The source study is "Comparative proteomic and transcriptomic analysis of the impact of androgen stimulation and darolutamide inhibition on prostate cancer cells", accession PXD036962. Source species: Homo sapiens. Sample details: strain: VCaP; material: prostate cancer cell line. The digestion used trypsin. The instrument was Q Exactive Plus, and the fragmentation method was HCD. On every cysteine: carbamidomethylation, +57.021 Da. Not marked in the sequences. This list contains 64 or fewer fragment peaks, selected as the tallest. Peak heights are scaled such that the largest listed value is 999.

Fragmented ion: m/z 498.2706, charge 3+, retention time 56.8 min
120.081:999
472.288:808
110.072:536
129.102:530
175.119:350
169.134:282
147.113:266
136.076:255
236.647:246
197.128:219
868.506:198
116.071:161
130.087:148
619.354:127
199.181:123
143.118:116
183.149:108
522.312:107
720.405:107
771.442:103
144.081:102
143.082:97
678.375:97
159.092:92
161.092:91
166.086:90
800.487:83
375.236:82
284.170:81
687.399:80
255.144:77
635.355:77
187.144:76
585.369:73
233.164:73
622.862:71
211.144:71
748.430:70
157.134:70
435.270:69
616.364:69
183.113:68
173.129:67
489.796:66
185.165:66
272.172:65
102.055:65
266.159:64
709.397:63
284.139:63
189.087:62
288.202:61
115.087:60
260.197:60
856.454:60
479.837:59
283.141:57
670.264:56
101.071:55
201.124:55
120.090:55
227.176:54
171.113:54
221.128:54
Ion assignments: 120.081: imm(F) | 472.288: y(4) | 175.119: y(1) | 236.647: y(4)++ | 619.354: y(5) | 720.405: y(6) | 375.236: y(3) | 622.862: y(11)++ | 709.397: b(7)-CH4SO
Possible peptides:
#1 M[Oxidation]TGRPTLTFPISR (almost certain, 99%)
Mods: oxidation on M1 | Molecular formula: C65H109N19O19S | Theoretical neutral mass: 1491.7868 Da | Error: +2.1 ppm | Explained intensity: 32% | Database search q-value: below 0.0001 | From protein: Phosphorylase b kinase regulatory subunit alpha, liver isoform (PHKA2, P46019) | Position in protein: 556-568 | Observed mass: 1491.790 Da | Order not fixed by the main ion series: M1-T2, G3-L7, I11-S12